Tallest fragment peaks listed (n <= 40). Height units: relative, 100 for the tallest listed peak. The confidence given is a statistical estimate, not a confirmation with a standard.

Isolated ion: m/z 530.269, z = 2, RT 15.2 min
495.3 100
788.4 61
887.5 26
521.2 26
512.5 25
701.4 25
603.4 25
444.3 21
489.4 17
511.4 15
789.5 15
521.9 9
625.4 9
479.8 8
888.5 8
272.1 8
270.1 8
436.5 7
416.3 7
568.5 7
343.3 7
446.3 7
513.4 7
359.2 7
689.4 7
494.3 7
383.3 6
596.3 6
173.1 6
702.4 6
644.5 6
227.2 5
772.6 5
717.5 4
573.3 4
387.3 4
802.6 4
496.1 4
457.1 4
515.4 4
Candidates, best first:
- TAVSGADDPVK [confident]
Calculated monoisotopic mass: 1058.5244 Da; Explained intensity: 47%; Backbone bonds with an ion: 7 of 10; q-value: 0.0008; Protein match: Thiazole synthase (thiG, O31618); Location: 208-218; Measured neutral mass: 1058.523 Da; Cleavage: one end was not made by the enzyme; Residues the ladder does not order: P9-K11
Assignments:
343.3  y3
573.3  y5
644.5  y6
701.4  y7
788.4  y8
887.5  y9
444.3  y9 2+
479.8  y10 2+
173.1  b2
272.1  b3
359.2  b4
416.3  b5
717.5  b8
689.4  a8
521.2  precursor-H2O 2+
702.4  y7 iso1
789.5  y8 iso1
888.5  y9 iso1

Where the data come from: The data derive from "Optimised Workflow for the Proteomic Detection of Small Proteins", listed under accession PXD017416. Organism(s): Bacillus subtilis subsp. subtilis str. 168. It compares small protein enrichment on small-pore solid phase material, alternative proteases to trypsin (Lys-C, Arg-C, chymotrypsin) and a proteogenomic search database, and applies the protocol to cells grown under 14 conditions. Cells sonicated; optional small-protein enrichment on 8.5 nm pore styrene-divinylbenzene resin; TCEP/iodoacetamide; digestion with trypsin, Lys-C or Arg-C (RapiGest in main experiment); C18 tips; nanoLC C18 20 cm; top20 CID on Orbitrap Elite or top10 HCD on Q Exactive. Sample conditions: strain: 168 trp+; material: cells (intracellular proteins); extract: Lys-C digest; method: LTQ Orbitrap Elite, CID. Digestion protease: trypsin. Precursor fragmentation: CID. MS2 resolution: low (0.5 m/z tolerance).